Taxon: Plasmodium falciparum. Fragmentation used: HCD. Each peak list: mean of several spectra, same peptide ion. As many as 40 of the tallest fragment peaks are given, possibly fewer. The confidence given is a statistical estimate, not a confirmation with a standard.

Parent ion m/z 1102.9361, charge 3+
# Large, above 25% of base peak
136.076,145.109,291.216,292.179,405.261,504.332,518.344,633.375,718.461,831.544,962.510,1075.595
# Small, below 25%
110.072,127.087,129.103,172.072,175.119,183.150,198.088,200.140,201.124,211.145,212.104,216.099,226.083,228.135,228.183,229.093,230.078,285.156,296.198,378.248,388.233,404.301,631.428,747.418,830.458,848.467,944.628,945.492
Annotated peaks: 291.216 (y1 +K(itraq4)) | 518.344 (y3 +LN) | 631.428 (y4 +I) | 718.461 (y5 +S) | 831.544 (y6 +I) | 944.628 (y7 +I) | 292.179 (b1 +(itraq4)-F) | 405.261 (b2 +I) | 504.332 (b3 +V) | 633.375 (b4 +E) | 747.418 (b5 +N) | 848.467 (b6 +T) | 962.510 (b7 +N) | 1075.595 (b8 +L) | 388.233 (y2-17) | 830.458 (b6-18) | 172.072 (internal NG) | 198.088 (internal NT-18) | 200.140 (internal NL-28) | 201.124 (internal IS) | 216.099 (internal NT) | 228.135 (internal NL) | 229.093 (internal NN) | 230.078 (internal ND) | 285.156 (internal NGL) | 145.109 (cleaved tag)
Proposed peptide: (itraq4)-FIVENTNLINTFNNDGQNGLIISILNK(itraq4), high, 99%
Modifications: an iTRAQ 4-plex tag on the N-terminus and an iTRAQ 4-plex tag on K27 | Calculated monoisotopic mass: 3305.7863 Da